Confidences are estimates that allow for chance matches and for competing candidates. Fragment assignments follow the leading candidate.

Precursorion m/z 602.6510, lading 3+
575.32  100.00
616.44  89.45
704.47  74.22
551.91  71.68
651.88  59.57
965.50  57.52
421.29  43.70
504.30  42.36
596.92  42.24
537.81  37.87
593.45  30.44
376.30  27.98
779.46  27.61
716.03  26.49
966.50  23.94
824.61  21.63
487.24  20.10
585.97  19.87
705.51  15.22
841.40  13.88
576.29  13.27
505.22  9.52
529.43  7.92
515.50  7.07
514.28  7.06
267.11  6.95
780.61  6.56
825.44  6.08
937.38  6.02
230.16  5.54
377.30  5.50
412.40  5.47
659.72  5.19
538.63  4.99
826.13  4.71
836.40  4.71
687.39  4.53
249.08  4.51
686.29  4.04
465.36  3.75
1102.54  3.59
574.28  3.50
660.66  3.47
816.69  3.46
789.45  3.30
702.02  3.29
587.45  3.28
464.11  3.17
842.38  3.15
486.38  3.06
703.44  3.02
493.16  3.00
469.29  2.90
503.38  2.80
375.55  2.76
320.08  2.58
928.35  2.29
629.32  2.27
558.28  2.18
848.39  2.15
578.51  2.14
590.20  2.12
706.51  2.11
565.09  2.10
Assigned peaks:
376.30: y(1)
504.30: y(2)
575.32: y(3)
704.47: y(4)
841.40: y(5)
421.29: y(5)++
514.28: y(6)++
593.45: b(3)
779.46: b(4)
965.50: b(5)
1102.54: b(6)
551.91: b(6)++
616.44: b(7)++
651.88: b(8)++
716.03: b(9)++
486.38: y(2)-H2O
487.24: y(2)-NH3
687.39: y(4)-NH3
824.61: y(5)-NH3
596.92: precursor-H2O+++
505.22: y(2) 13C
576.29: y(3) 13C
705.51: y(4) 13C
780.61: b(4) 13C
825.44: y(5)-NH3 13C
842.38: y(5) 13C
966.50: b(5) 13C
Rank 1: [+229.1629]-FSEWWHEAQK[+229.1629]
Estimated probability: 99%
Close rivals: none
Theoretical neutral mass: 1804.9302 Da
Cleavages seen: 7 of 9
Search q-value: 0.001
Taxon: Homo sapiens
Order taken from the database: F1-E3

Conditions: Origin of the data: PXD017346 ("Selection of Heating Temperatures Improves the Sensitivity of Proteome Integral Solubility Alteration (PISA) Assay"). Taxonomy: Homo sapiens. The proteins had been digested by trypsin. Acquisition details: instrument Orbitrap Fusion, fragmentation CID. Expect fragment mass errors of up to 0.5 m/z.